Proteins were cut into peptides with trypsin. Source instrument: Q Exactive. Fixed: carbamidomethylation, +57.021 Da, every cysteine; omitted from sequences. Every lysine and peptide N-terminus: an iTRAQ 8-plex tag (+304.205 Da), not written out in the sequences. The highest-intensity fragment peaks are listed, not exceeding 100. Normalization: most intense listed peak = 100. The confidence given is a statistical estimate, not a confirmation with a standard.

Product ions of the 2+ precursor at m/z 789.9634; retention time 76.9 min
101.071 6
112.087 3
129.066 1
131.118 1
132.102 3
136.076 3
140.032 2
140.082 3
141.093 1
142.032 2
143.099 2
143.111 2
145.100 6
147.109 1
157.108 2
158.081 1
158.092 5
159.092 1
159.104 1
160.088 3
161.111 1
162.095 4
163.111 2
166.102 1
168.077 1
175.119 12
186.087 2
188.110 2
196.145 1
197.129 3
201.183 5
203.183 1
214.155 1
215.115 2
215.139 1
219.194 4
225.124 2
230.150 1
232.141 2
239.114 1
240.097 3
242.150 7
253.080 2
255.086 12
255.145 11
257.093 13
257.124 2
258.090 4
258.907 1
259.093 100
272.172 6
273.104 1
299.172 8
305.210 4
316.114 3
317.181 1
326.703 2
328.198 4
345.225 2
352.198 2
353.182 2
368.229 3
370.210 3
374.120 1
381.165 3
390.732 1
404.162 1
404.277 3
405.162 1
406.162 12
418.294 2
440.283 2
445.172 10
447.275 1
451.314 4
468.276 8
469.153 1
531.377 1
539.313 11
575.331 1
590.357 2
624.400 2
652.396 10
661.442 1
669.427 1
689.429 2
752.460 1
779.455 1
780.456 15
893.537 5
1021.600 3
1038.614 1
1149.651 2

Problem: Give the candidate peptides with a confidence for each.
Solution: YALQLQQIQGL [confident, 99%]

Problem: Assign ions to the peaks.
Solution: 101.071 = immonium Q; 132.102 = y1; 136.076 = immonium Y; 299.172 = y3-H2O; 305.210 = whole tag; 317.181 = y3; 440.283 = a1; 468.276 = b1; 539.313 = b2; 624.400 = a3; 652.396 = b3; 752.460 = a4; 780.456 = b4; 893.537 = b5; 1021.600 = b6; 1149.651 = b7

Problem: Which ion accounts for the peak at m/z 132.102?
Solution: Identity of m/z 132.102: y1 - the last residue (L), charge 1+.

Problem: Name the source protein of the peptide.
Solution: Keratin, type I cytoskeletal 13 (KRT13, P13646), residues 356 to 366.